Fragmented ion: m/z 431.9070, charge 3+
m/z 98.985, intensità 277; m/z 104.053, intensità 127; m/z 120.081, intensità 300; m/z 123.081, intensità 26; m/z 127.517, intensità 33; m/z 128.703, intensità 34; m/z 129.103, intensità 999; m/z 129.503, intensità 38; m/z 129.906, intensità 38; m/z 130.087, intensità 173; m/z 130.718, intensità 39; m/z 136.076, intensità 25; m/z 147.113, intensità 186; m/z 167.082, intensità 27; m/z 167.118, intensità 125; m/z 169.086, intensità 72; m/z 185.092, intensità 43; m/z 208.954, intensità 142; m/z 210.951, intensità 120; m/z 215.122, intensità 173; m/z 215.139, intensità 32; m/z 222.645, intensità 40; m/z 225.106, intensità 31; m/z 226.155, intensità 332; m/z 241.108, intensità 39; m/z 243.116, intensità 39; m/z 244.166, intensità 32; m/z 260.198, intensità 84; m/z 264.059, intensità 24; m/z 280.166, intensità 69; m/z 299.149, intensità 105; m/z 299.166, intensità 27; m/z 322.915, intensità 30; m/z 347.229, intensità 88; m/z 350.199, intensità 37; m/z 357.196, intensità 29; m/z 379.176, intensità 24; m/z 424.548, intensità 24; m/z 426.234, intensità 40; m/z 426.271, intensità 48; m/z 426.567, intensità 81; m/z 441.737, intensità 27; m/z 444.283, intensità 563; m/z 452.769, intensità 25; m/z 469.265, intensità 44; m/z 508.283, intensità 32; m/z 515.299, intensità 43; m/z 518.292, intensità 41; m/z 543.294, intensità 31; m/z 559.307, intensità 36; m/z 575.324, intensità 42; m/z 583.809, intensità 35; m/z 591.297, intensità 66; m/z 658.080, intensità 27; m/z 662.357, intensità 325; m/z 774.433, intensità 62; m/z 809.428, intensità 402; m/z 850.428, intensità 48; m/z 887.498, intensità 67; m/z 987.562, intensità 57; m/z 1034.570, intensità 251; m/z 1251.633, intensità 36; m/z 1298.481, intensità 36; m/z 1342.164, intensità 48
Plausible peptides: {"KMPKFSMPSLK": "99%"}
Modifications: none; Formula: C59H100N14O14S2; Error: +0.5 ppm; Bonds covered: 9 of 10; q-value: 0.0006; Protein's organism: Homo sapiens; Precursor neutral mass: 1292.699 Da; Residues whose order the peaks leave open: K1-M2
What each peak is: y1-H2O (129.10) | y4 (444.28) | y7 (809.43) | int PK (226.16) | y6 (662.36) | Imm-F (120.08) | y9 (1034.57) | y1 (147.11) | y1-NH3 (130.09) | Imm-M (104.05) | y3 (347.23) | y2 (260.20) | int PKFSM (591.30) | b7 (850.43) | y4-H2O (426.27) | y8++ (469.27) | int PS (185.09) | y5 (575.32) | precursor-NH3+++ (426.23) | y4++ (222.65) | b2-NH3 (243.12) | b3 (357.20) | int PS-H2O (167.08)

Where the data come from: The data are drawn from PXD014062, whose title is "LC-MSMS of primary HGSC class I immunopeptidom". In terms of species, the sample is from Homo sapiens. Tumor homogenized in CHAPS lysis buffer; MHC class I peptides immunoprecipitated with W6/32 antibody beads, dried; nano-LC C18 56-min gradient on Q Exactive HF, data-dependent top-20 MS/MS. Conditions of this sample: material: ovarian tumor tissue; clinical group: high-grade serous ovarian carcinoma; extract: MHC class I immunoprecipitated peptides (W6/32). The experiment did not involve protease digestion of the sample. Mass spectrometer used: Q Exactive HF.